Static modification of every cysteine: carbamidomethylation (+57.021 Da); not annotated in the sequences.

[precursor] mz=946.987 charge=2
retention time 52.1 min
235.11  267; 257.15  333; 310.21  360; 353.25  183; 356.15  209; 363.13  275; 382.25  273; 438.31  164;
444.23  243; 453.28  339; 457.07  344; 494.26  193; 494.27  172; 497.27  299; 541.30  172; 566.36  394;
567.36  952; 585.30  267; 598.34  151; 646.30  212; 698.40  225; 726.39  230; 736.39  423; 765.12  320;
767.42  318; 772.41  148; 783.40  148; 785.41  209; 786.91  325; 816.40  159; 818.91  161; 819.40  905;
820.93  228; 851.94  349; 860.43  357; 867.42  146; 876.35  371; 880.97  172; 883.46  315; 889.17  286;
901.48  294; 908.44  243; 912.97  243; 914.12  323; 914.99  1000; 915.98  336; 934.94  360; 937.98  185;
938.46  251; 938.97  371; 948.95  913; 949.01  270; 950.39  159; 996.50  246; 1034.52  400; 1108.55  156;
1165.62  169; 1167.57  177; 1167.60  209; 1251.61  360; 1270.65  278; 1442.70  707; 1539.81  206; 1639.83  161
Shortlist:
- AGKPVICATQMLESM(ox)IK	0.90
Monoisotopic mass: 1891.9570 Da; Explained intensity: 20%; Cleavages seen: 8 of 16; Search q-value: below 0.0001; Species: Homo sapiens; Neutral mass: 1891.959 Da; Order not fixed by the main ion series: A1-K3, P4-V5, A8-Q10, S14-K17
Assigned peaks:
235.11  267 = ?; 257.15  333 = ?; 310.21  360 = ?; 353.25  183 = ?; 356.15  209 = ?; 363.13  275 = ?; 382.25  273 = ?; 438.31  164 = ?;
444.23  243 = ?; 453.28  339 = b5+; 457.07  344 = ?; 494.26  193 = ?; 494.27  172 = y4+; 497.27  299 = ?; 541.30  172 = ?; 566.36  394 = b6+;
567.36  952 = ?; 585.30  267 = ?; 598.34  151 = ?; 646.30  212 = ?; 698.40  225 = a7+; 726.39  230 = b7+; 736.39  423 = y6+; 765.12  320 = ?;
767.42  318 = ?; 772.41  148 = ?; 783.40  148 = ?; 785.41  209 = ?; 786.91  325 = ?; 816.40  159 = ?; 818.91  161 = y14++; 819.40  905 = ?;
820.93  228 = ?; 851.94  349 = ?; 860.43  357 = ?; 867.42  146 = y7+; 876.35  371 = ?; 880.97  172 = ?; 883.46  315 = ?; 889.17  286 = ?;
901.48  294 = ?; 908.44  243 = ?; 912.97  243 = ?; 914.12  323 = ?; 914.99  1000 = p-CH4SO++; 915.98  336 = ?; 934.94  360 = ?; 937.98  185 = p-H2O++;
938.46  251 = p-NH3++; 938.97  371 = ?; 948.95  913 = ?; 949.01  270 = ?; 950.39  159 = ?; 996.50  246 = ?; 1034.52  400 = ?; 1108.55  156 = ?;
1165.62  169 = ?; 1167.57  177 = y10+; 1167.60  209 = ?; 1251.61  360 = ?; 1270.65  278 = b12+; 1442.70  707 = ?; 1539.81  206 = ?; 1639.83  161 = ?

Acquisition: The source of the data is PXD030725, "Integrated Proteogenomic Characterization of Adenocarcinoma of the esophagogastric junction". Organism of origin: Homo sapiens. Recorded for this sample: material: esophagogastric junction tissue. The peptides result from digestion with trypsin. The peptides were measured on autoflex.